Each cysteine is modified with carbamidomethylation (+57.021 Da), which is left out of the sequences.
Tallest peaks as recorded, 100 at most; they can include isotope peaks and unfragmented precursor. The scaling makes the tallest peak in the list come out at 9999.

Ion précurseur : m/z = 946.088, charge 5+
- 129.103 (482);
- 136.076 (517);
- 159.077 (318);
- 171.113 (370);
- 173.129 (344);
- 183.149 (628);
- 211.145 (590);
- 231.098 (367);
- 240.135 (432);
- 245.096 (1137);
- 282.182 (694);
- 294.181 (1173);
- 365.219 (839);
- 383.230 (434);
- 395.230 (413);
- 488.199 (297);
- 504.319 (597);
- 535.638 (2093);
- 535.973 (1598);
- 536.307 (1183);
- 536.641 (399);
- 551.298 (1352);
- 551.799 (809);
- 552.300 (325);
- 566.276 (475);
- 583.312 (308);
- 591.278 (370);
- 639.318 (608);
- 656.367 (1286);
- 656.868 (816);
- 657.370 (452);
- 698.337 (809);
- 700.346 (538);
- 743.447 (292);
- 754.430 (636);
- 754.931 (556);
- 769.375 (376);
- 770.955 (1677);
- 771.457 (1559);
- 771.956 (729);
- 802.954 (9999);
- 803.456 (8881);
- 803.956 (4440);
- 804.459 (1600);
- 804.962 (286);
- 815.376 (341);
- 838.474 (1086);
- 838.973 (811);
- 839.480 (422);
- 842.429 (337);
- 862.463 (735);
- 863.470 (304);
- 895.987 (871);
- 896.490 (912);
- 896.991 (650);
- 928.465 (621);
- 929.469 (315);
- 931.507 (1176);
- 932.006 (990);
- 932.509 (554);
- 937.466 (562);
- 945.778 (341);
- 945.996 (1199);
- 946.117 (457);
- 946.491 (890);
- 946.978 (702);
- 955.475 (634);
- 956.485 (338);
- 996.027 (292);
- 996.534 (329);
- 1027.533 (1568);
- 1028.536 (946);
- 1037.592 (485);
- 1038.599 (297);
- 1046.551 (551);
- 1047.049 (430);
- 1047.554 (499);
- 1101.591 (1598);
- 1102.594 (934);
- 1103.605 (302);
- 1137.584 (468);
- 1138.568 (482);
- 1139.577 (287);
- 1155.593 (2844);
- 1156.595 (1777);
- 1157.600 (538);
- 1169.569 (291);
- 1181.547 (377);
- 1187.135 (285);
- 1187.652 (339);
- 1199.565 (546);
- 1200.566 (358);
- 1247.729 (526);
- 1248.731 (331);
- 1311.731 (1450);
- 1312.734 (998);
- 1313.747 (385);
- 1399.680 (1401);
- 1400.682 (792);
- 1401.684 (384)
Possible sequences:
1. IAEEEKDLVQPM[Oxidation]PPSLPSSSTTPLATEADAPPVPIPAAPAKPM[Oxidation]FR	secure, 99%
Mods: oxidation on M12 and oxidation on M43
Calculated monoisotopic mass: 4725.3921 Da
Protein match: Protein SGT1 homolog B (SGT1B, Q9SUT5)
Location: 117-161
Species: Arabidopsis thaliana
Precursor neutral mass: 4725.404 Da
Residues whose order the peaks leave open: I1-K6, P11-M12, P13-T22, P23-A25, P32-V33, P34-I35, P36-A38, P39-K41, P42-R45
Peak identities: y4 (566.276) | y7 (862.463) | y10 (1101.591) | y10^2+ (551.298) | y12 (1311.731) | y12^2+ (656.367) | y14^2+ (754.430) | y15^2+ (802.954) | y15^3+ (535.638) | y16^2+ (838.474) | y17^2+ (895.987) | y18^2+ (931.507) | y19^2+ (996.027) | y20^2+ (1046.551) | y23^2+ (1187.135) | b6 (700.346) | b7 (815.376) | b8 (928.465) | b9 (1027.533) | b10 (1155.593) | b12 (1399.680) | y10-CH4SO (1037.592) | y12-CH4SO (1247.729) | y15-CH4SO^2+ (770.955) | b10-H2O (1137.584) | b17-NH3^2+ (937.466) | internal LP-CO (183.149) | internal LP (211.145) | internal TE (231.098) | internal PAA (240.135) | internal PM[Oxidation] (245.096) | internal PLA (282.182) | internal PPV (294.181) | internal APPV (365.219) | internal TPLA (383.230) | internal PPSL (395.230) | internal PPVPI (504.319) | internal PLATEA (583.312) | internal PM[Oxidation]PPSL (639.318) | y15^3+ M+1 (535.973) | y15^3+ M+2 (536.307) | y15^3+ M+3 (536.641) | y10^2+ M+1 (551.799) | y10^2+ M+2 (552.300) | y12^2+ M+1 (656.868) | y12^2+ M+2 (657.370) | y14^2+ M+1 (754.931) | y15-CH4SO^2+ M+1 (771.457) | y15-CH4SO^2+ M+2 (771.956) | y15^2+ M+1 (803.456) | y15^2+ M+2 (803.956) | y15^2+ M+3 (804.459) | y16^2+ M+1 (838.973) | y16^2+ M+2 (839.480) | y7 M+1 (863.470) | y17^2+ M+1 (896.490) | y17^2+ M+2 (896.991) | b8 M+1 (929.469) | y18^2+ M+1 (932.006) | y18^2+ M+2 (932.509) | y19^2+ M+1 (996.534) | b9 M+1 (1028.536) | y10-CH4SO M+1 (1038.599) | y20^2+ M+1 (1047.049) | y20^2+ M+2 (1047.554) | y10 M+1 (1102.594) | y10 M+2 (1103.605) | b10-H2O M+1 (1138.568) | b10-H2O M+2 (1139.577) | b10 M+1 (1156.595) | b10 M+2 (1157.600) | y23^2+ M+1 (1187.652) | y12-CH4SO M+1 (1248.731) | y12 M+1 (1312.734) | y12 M+2 (1313.747) | b12 M+1 (1400.682) | b12 M+2 (1401.684)

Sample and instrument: Source species: Arabidopsis thaliana. Conditions of this sample: material: aerial parts; treatment: wind 4 m/s for 5 min; genotype: MKK1-TurboID transgenic. Mass spectrometer: Orbitrap Fusion Lumos.